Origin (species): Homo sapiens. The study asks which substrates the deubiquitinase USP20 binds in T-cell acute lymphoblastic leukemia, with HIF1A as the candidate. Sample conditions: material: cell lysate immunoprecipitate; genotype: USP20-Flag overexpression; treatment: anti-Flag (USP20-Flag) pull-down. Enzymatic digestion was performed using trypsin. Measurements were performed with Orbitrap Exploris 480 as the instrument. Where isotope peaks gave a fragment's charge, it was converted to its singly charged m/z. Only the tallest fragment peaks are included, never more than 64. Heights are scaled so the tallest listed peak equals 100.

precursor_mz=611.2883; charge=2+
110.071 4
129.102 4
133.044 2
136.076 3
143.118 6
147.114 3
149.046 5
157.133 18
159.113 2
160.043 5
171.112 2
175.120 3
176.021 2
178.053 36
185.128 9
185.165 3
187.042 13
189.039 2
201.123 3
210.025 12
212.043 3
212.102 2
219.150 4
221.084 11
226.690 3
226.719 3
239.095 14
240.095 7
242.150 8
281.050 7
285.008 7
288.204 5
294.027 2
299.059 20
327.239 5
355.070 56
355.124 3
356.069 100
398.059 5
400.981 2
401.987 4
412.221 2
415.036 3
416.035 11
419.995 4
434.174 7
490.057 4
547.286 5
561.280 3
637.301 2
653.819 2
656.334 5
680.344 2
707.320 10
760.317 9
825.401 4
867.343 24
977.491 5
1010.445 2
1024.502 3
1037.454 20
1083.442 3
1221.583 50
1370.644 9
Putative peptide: ALGIC[Carbamidomethyl]C[Carbamidomethyl]AGTGNK, firm
Formula: C48H84N16O17S2 | Monoisotopic mass: 1220.5642 Da | Precursor mass error: -1.7 ppm | Matched intensity: 19% | Protein's organism: Homo sapiens | Specificity: one end was not made by the enzyme
Assignments:
  129.102 y1-H2O
  133.044 Imm-C(cam)
  147.114 y1
  157.133 a2
  185.128 b2
  242.150 b3
  434.174 y8++
  547.286 y6
  707.320 y7
  867.343 y8
  1037.454 y10